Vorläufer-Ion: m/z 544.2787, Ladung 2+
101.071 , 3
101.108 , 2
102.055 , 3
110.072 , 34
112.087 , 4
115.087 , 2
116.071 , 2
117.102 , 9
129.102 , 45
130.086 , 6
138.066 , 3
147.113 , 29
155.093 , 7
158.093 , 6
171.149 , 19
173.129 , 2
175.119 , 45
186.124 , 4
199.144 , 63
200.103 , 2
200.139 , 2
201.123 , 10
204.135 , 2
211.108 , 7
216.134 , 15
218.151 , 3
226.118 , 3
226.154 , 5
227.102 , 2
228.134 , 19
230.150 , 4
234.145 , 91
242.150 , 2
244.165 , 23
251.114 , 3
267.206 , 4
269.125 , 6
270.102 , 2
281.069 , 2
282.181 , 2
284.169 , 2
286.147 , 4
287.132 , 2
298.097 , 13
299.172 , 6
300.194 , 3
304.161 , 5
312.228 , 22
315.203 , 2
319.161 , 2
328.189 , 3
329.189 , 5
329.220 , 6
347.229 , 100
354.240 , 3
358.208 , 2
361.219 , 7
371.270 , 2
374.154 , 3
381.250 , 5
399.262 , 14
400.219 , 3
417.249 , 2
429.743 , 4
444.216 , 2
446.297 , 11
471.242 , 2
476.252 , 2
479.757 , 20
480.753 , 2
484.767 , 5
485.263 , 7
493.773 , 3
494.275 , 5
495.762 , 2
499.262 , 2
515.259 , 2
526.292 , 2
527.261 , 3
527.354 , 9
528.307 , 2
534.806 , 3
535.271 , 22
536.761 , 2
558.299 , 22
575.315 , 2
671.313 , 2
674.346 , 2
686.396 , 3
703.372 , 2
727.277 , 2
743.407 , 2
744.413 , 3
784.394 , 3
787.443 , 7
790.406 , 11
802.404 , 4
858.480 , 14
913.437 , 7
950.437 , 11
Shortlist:
1. ERQEQLER (prob. 75%)
Labelled peaks:
- 175.119: y1
- 304.161: y2
- 417.249: y3
- 674.346: y5
- 802.404: y6
- 479.757: y7++
- 286.147: b2
- 671.313: b5
- 784.394: b6
- 913.437: b7
- 158.093: y1-NH3
- 287.132: y2-NH3
- 400.219: y3-NH3
- 471.242: y7-NH3++
- 269.125: b2-NH3
- 102.055: a1
- 535.271: precursor-H2O++
- 101.071: Imm-Q
- 112.087: Imm-R-NH3

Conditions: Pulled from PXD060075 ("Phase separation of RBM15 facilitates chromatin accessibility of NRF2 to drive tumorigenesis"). The sample is from Homo sapiens. The sample: extract: immunoprecipitate, in-gel digest. Digestion protease: trypsin. MS instrument: Q Exactive | fragmentation: HCD.